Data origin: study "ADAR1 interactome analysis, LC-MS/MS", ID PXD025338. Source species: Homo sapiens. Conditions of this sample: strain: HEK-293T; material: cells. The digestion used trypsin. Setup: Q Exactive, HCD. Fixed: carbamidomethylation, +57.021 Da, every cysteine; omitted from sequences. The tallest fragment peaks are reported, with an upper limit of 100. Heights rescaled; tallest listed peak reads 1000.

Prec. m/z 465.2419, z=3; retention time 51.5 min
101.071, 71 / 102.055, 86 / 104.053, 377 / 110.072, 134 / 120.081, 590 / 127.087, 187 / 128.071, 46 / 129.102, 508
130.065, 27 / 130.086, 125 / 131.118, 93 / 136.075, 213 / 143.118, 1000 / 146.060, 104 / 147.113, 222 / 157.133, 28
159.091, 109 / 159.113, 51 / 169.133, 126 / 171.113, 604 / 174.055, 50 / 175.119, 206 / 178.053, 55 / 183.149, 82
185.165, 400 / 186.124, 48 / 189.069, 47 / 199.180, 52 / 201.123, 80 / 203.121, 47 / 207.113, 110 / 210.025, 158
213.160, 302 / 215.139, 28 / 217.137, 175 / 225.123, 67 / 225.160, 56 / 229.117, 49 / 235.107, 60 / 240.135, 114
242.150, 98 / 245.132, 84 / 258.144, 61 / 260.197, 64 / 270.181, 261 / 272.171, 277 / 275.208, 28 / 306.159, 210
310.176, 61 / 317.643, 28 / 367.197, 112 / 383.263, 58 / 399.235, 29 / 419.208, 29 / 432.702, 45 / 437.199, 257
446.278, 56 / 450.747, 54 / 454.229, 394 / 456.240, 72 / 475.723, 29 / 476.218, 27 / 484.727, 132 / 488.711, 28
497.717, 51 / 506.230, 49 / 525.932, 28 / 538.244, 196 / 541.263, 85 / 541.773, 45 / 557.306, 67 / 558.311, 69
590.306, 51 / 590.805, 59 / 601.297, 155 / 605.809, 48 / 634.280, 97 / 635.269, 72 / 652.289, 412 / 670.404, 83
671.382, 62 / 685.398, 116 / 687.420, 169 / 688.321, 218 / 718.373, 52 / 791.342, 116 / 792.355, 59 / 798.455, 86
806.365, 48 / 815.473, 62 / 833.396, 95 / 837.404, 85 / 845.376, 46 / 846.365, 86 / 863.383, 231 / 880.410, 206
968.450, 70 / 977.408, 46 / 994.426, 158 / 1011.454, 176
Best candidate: unidentified
Neutral mass: 1392.704 Da